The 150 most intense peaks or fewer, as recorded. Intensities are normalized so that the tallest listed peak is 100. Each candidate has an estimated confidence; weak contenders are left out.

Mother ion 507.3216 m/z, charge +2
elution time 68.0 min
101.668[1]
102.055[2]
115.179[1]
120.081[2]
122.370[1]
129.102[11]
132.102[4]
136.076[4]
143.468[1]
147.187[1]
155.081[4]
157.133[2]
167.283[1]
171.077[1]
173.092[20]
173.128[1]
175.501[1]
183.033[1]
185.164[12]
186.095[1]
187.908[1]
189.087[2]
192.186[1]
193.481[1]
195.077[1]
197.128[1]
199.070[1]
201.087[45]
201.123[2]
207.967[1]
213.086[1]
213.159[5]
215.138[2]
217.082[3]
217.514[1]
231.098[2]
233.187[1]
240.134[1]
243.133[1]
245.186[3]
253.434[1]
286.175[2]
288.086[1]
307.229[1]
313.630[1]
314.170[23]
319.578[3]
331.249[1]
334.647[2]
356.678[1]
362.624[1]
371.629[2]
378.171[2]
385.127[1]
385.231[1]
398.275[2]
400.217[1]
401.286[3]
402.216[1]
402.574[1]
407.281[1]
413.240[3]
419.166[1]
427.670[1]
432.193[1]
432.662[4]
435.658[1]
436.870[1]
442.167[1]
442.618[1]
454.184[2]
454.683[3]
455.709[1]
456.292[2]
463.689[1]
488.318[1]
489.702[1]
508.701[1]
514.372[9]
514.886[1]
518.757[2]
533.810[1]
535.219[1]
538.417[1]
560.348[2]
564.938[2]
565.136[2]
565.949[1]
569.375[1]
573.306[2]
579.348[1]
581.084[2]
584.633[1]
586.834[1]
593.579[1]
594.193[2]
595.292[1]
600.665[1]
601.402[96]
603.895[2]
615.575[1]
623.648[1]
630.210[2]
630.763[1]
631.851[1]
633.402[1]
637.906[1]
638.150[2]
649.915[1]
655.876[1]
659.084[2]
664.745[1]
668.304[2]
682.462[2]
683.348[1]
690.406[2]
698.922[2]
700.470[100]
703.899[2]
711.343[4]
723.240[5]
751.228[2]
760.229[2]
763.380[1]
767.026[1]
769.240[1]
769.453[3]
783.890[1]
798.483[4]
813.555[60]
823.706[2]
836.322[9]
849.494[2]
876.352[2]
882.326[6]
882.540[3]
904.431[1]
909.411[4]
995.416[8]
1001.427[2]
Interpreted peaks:
132.102	y1
245.186	y2
401.286	y3
514.372	y4
601.402	y5
700.470	y6
813.555	y7
407.281	y7²⁺
201.087	b2
314.170	b3
413.240	b4
769.453	b7
385.231	b7²⁺
882.540	b8
682.462	y6-H2O
398.275	y7-H2O²⁺
173.092	a2
286.175	a3
173.128	internal SL-CO
185.164	internal IV-CO
201.123	internal SL
213.159	internal IV
215.138	internal EI-CO
243.133	internal EI
456.292	internal VSLR
102.055	immonium E
Sequence: AEIVSLRLL [0.99]
Modified residues: none
Elemental formula: C46H84N12O13
Theoretical neutral mass: 1012.6281 Da
Mass error: +0.6 ppm
Explained intensity: 67%
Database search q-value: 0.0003
Species: Homo sapiens

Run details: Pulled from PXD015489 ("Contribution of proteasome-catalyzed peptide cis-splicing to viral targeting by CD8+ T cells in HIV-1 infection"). In terms of species, the sample is from Homo sapiens. Cells lysed, HLA-I complexes immunoprecipitated with W6/32, peptides acid-eluted, RP-HPLC fractionated (odd/even pools without beta2-microglobulin), label-free LC-MS/MS on Orbitrap Fusion Lumos with de novo sequencing. Sample conditions: strain: C8166; material: T cell line cells; treatment: uninfected; extract: HLA class I-bound peptides (W6/32 immunoprecipitation). The samples were not digested with a protease. Which instrument? Orbitrap Fusion Lumos.